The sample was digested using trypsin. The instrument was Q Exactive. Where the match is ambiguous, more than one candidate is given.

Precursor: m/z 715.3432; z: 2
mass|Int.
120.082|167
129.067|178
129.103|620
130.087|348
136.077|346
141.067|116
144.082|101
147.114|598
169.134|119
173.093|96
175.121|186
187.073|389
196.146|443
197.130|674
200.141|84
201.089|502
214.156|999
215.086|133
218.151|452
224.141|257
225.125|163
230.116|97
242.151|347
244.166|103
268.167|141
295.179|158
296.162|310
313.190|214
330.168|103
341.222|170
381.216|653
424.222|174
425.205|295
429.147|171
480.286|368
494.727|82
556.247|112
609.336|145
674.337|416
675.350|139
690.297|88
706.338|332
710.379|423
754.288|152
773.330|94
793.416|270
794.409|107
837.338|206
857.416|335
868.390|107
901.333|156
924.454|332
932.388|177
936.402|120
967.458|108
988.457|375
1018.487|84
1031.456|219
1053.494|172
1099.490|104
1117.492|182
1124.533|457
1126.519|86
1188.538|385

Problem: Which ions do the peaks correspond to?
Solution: 147.114 = y1 | 218.151 = y2 | 381.216 = y3 | 480.286 = y4 | 609.336 = y5 | 710.379 = y6 | 857.416 = y7 | 988.457 = y8 | 494.727 = y8 2+ | 1117.492 = y9 | 1188.538 = y10 | 242.151 = b2 | 313.190 = b3 | 129.103 = y1-H2O | 130.087 = y1-NH3 | 200.141 = y2-H2O | 793.416 = y7-CH4SO | 924.454 = y8-CH4SO | 1099.490 = y9-H2O | 1124.533 = y10-CH4SO | 224.141 = b2-H2O | 225.125 = b2-NH3 | 295.179 = b3-H2O | 296.162 = b3-NH3 | 424.222 = b4-H2O | 425.205 = b4-NH3 | 556.247 = b5-NH3 | 932.388 = b8-H2O | 1031.456 = b9-H2O | 214.156 = a2 | 706.338 = precursor-H2O 2+ | 173.093 = internal AE-CO | 201.089 = internal AE | 330.168 = internal TEV | 136.077 = imm Y

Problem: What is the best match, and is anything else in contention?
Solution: QLAEMM(ox)TEVYAK
Match confidence: 99%

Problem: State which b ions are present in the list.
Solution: b2 and b3.

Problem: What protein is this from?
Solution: UDP-D-apiose/UDP-D-xylose synthase 1 (AXS1, Q9ZUY6), residues 300 to 311 (other genes whose proteins hold it: 3).

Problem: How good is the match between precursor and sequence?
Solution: Using the theoretical m/z of 715.3387, one obtains an error of +6.3 ppm.